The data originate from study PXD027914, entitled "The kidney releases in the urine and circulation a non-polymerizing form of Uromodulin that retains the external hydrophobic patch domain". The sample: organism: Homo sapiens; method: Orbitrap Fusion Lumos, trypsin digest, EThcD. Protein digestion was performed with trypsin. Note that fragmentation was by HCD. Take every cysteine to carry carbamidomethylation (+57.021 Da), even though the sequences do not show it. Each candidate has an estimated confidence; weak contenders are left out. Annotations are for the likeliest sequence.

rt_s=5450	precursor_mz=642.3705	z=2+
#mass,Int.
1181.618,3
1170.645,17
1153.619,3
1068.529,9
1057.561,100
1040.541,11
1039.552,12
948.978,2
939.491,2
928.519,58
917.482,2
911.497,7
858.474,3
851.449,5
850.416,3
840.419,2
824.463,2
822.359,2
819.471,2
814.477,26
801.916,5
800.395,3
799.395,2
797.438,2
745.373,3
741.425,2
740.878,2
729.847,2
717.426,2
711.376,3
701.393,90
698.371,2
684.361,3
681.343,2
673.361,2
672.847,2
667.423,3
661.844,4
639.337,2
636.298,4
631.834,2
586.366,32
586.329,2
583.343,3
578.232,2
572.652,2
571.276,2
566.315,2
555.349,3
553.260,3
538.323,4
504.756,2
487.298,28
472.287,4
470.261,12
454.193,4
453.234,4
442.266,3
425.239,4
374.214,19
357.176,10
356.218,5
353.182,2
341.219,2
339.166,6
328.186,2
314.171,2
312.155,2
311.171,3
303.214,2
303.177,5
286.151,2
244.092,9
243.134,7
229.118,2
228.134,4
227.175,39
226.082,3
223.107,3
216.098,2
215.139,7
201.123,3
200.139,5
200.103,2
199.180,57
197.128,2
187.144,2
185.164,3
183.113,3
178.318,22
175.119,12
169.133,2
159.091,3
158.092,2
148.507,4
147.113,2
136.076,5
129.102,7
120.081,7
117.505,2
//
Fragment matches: y1 +R 175.12 | y2 +Q 303.18 | y3 +A 374.21 | y4 +L 487.30 | y5 +V 586.37 | y6 +D 701.39 | y7 +I 814.48 | y8 +N 928.52 | y9 +E 1057.56 | y10 +L 1170.65 | b2 +IL 227.18 | b3 +E 356.22 | b4 +N 470.26 | b5 +I 583.34 | b6 +D 698.37 | b7 +V 797.44 | y1-17 158.09 | y2-17 286.15 | y6-17 684.36 | y8-17 911.50 | y9-18 1039.55 | y9-17 1040.54 | y10-17 1153.62 | b4-17 453.23 | b5-17 566.32 | b6-17 681.34 | a2 199.18 | a4 442.27 | a5 555.35 | AQ internal 200.10 | NI-28 internal 200.14 | ID-28 internal 201.12 | LE-28 internal 215.14 | EN-28 internal 216.10 | EN-18 internal 226.08 | NI internal 228.13 | ID internal 229.12 | LE internal 243.13 | EN internal 244.09 | IDV internal 328.19 | LEN-18 internal 339.17 | LEN internal 357.18
Proposed peptide: ILENIDVLAQR [99%]
PTMs: none
Elemental formula: C56H98N16O18
Precursor mass error: +1.5 ppm
Bonds covered: 10 of 10
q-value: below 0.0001
Neutral mass: 1282.726 Da